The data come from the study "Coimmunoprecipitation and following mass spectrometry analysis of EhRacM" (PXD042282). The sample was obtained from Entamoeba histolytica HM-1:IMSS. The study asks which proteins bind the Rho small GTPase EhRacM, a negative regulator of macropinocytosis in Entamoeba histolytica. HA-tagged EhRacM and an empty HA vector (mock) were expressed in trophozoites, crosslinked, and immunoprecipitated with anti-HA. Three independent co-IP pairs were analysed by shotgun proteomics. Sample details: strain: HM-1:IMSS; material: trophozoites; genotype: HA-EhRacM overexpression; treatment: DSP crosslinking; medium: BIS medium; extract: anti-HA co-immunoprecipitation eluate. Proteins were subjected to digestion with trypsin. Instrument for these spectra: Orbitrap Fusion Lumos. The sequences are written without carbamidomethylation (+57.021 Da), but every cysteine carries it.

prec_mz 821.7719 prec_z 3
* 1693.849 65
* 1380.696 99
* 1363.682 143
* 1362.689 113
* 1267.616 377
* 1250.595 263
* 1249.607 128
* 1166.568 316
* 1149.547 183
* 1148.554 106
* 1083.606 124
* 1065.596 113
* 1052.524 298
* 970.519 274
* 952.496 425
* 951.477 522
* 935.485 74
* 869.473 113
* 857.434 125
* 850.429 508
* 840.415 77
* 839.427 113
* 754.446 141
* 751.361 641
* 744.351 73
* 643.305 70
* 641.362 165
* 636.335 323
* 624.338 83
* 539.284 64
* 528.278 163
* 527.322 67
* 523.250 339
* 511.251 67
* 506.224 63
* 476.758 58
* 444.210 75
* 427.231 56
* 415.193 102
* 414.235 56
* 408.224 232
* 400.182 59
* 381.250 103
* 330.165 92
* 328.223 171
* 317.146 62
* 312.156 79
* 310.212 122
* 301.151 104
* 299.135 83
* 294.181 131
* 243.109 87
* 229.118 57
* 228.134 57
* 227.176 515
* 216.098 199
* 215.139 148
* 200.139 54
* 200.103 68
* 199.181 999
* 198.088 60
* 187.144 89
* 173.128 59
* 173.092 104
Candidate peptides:
1. IITAQNIDTLLTNTTVDIDNFK [almost certain, 99%]
Modified residues: none
Calculated mass: 2462.2904 Da
Precursor error: +1.4 ppm
Cleavages seen: 18 of 21
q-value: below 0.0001
From protein: UDP-glucose:glycoprotein glucosyltransferase, putative (EHI_015280, C4M0W6)
Location: 841-862
Measured neutral mass: 2462.294 Da
Peak identities:
173.092	int. TA
187.144	int. IT-28
198.088	int. TN-18
199.181	a2
200.103	int. AQ
200.139	int. NI-28
215.139	int. IT
216.098	int. TN
227.176	b2
228.134	int. NI
229.118	int. ID
243.109	int. QN
294.181	y2
299.135	int. TNT-18
301.151	int. TAQ
310.212	b3-18
312.156	int. IDT-18
317.146	int. TNT
328.223	b3
330.165	int. IDT
381.250	b4-18
408.224	y3
414.235	int. ITAQ
415.193	int. TAQN
427.231	int. AQNI
444.210	int. NIDT
506.224	y4-17
523.250	y4
527.322	b5
624.338	b6-17
636.335	y5
641.362	b6
751.361	y6
754.446	b7
850.429	y7
869.473	b8
951.477	y8
970.519	b9
1052.524	y9
1065.596	b10-18
1083.606	b10
1148.554	y10-18
1149.547	y10-17
1166.568	y10
1249.607	y11-18
1250.595	y11-17
1267.616	y11
1362.689	y12-18
1363.682	y12-17
1380.696	y12